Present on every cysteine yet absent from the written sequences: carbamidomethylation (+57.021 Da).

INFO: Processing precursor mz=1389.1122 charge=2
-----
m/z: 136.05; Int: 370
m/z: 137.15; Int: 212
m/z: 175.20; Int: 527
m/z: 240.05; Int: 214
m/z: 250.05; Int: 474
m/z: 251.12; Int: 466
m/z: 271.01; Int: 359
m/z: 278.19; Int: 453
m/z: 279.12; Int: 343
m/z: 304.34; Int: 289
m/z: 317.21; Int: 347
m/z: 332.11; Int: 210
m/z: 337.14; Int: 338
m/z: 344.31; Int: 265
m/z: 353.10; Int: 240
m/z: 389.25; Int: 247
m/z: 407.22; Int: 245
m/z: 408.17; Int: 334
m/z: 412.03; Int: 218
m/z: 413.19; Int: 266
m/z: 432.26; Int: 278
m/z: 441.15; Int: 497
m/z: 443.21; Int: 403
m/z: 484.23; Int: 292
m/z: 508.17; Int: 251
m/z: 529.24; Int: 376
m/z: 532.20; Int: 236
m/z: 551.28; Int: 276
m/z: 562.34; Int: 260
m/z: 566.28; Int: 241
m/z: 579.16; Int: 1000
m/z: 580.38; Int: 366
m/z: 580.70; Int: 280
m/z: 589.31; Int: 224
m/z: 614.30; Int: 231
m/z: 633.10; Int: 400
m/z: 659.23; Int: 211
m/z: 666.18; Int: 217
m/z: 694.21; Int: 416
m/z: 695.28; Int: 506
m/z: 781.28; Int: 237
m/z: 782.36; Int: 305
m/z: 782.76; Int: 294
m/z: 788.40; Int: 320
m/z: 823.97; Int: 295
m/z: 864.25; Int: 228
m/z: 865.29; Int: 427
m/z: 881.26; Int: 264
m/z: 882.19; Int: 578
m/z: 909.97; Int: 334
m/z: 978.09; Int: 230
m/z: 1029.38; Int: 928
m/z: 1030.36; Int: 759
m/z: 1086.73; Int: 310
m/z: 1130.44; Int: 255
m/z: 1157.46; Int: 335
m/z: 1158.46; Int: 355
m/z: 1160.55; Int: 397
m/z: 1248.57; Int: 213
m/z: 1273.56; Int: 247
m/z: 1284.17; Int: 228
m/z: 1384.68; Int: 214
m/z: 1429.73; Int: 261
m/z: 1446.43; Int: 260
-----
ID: NYYNGVTGVDTFGTMQFTSDFQER
Est. probability: 0.99
Modified residues: none
Molecular formula: C122H173N31O42S
Theoretical neutral mass: 2776.2075 Da
Precursor mass error: +0.8 ppm
From protein: Nitrogenase protein alpha chain (nifD, O84929)
Protein's organism: Trichodesmium erythraeum
Explained peaks: 175.20 -> y1 +R, 432.26 -> y3 +QE, 579.16 -> y4 +F, 694.21 -> y5 +D, 781.28 -> y6 +S, 882.19 -> y7 +T, 1029.38 -> y8 +F, 1157.46 -> y9 +Q, 1446.43 -> y12 +GTM, 278.19 -> b2 +NY, 441.15 -> b3 +Y, 864.25 -> y7-H2O, 250.05 -> a2, 413.19 -> a3, 136.05 -> immonium Y, 1030.36 -> y8 iso1

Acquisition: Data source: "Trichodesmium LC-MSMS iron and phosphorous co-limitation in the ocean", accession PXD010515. The sample was obtained from Trichodesmium erythraeum IMS101. Conditions of this sample: strain: IMS101. The digesting enzyme was trypsin. Data acquired on Orbitrap Fusion. Fragment masses are of low resolution, good to about 0.5 m/z.